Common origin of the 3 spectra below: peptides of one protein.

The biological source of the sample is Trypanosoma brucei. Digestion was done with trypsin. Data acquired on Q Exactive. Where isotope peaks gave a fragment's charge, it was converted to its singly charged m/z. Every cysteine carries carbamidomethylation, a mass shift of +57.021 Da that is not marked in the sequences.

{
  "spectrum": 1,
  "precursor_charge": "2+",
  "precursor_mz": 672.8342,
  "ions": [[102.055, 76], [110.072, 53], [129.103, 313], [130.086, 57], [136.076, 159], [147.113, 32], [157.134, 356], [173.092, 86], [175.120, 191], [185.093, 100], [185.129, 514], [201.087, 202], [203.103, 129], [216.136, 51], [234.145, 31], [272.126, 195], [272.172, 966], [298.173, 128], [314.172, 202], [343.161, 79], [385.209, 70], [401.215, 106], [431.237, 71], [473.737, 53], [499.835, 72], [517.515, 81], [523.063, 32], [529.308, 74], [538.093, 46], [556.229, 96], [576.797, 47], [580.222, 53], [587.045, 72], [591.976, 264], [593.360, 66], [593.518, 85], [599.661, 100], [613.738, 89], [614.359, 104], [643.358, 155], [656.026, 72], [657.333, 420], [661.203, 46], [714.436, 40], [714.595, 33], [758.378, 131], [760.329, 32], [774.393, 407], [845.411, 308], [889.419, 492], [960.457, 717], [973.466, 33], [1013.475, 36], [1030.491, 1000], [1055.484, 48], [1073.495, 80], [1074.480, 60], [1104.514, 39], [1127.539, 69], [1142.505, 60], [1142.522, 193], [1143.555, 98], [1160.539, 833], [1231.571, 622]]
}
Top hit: IAEAADMNKEPR, probability 0.99
Fragment matches: 175.120 = y1 +R | 272.172 = y2 +P | 401.215 = y3 +E | 529.308 = y4 +K | 643.358 = y5 +N | 774.393 = y6 +M | 889.419 = y7 +D | 960.457 = y8 +A | 1160.539 = y10 +EA | 1231.571 = y11 +A | 185.129 = b2 +IA | 314.172 = b3 +E | 385.209 = b4 +A | 1073.495 = b10 | 1142.522 = y10-H2O | 1055.484 = b10-H2O | 157.134 = a2 | 173.092 = internal AE-CO | 201.087 = internal AE | 272.126 = internal AEA | 343.161 = internal AEAA | 102.055 = E immonium

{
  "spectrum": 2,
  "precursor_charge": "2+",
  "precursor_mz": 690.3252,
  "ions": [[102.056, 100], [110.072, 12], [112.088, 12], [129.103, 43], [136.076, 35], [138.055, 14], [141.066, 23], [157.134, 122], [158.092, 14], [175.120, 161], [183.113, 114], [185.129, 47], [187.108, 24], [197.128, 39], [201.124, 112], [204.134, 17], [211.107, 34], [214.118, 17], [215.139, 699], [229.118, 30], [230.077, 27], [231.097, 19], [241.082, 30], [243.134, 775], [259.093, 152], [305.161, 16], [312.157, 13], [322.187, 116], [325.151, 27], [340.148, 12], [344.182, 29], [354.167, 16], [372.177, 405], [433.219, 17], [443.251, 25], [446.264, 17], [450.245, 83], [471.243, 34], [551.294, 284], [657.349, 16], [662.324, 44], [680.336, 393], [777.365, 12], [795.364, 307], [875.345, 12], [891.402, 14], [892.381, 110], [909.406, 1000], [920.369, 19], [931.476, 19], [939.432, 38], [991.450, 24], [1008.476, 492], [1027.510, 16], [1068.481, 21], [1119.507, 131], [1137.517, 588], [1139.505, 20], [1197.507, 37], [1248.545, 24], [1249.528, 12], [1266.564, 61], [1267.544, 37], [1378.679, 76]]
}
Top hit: LEEVNDETQFR, probability 0.99
Fragment matches: 175.120 = y1 +R | 322.187 = y2 +F | 450.245 = y3 +Q | 551.294 = y4 +T | 680.336 = y5 +E | 795.364 = y6 +D | 909.406 = y7 +N | 1008.476 = y8 +V | 1137.517 = y9 +E | 1266.564 = y10 +E | 243.134 = b2 +LE | 372.177 = b3 +E | 471.243 = b4 +V | 158.092 = y1-NH3 | 305.161 = y2-NH3 | 433.219 = y3-NH3 | 662.324 = y5-H2O | 891.402 = y7-H2O | 892.381 = y7-NH3 | 991.450 = y8-NH3 | 1119.507 = y9-H2O | 1248.545 = y10-H2O | 1249.528 = y10-NH3 | 354.167 = b3-H2O | 215.139 = a2 | 344.182 = a3 | 443.251 = a4 | 201.124 = internal EV-CO | 211.107 = internal EV-H2O | 214.118 = internal VN | 229.118 = internal EV | 230.077 = internal ND | 231.097 = internal ET | 241.082 = internal EE-H2O | 259.093 = internal EE | 102.056 = E immonium | 112.088 = R-NH3 immonium

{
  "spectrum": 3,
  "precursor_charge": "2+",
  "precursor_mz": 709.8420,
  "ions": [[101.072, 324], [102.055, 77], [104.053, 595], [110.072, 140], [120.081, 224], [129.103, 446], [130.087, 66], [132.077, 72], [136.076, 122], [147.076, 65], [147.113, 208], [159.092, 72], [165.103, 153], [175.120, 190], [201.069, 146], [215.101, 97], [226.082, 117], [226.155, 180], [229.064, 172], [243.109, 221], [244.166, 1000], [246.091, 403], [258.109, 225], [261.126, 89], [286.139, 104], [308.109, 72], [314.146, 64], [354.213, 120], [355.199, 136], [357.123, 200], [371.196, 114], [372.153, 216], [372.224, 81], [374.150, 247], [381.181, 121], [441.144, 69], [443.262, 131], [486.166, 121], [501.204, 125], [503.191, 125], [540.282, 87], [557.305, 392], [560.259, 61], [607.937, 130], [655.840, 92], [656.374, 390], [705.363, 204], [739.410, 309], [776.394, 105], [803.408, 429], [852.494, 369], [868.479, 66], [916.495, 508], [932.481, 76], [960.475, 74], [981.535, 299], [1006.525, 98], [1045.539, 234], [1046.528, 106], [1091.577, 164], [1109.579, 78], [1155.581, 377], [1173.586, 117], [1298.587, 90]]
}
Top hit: MNQELM[+15.9949]VNAQPK, probability 0.99
Fragment matches: 147.113 = y1 +K | 244.166 = y2 +P | 372.224 = y3 +Q | 443.262 = y4 +A | 557.305 = y5 +N | 656.374 = y6 +V | 803.408 = y7 +M[+15.9949] | 916.495 = y8 +L | 1045.539 = y9 +E | 1173.586 = y10 +Q | 246.091 = b2 +MN | 374.150 = b3 +Q | 503.191 = b4 +E | 129.103 = y1-H2O | 130.087 = y1-NH3 | 226.155 = y2-H2O | 354.213 = y3-H2O | 355.199 = y3-NH3 | 540.282 = y5-NH3 | 739.410 = y7-CH4SO | 852.494 = y8-CH4SO | 981.535 = y9-CH4SO | 1155.581 = y10-H2O | 229.064 = b2-NH3 | 357.123 = b3-NH3 | 486.166 = b4-NH3 | 243.109 = internal NQ | 258.109 = internal QE | 261.126 = internal LM[+15.9949] | 314.146 = internal NAQ | 371.196 = internal QEL | 372.153 = internal NQE | 101.072 = Q immonium | 102.055 = E immonium | 104.053 = M immonium

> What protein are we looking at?
Paraflagellar rod component (Tb10.6k15.0810, Q38A18).

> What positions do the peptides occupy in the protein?
IAEAADMNKEPR (595-606), MNQELMVNAQPK (757-768), LEEVNDETQFR (1042-1052).

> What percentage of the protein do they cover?
That is 35 of 1082 residues, so 3%.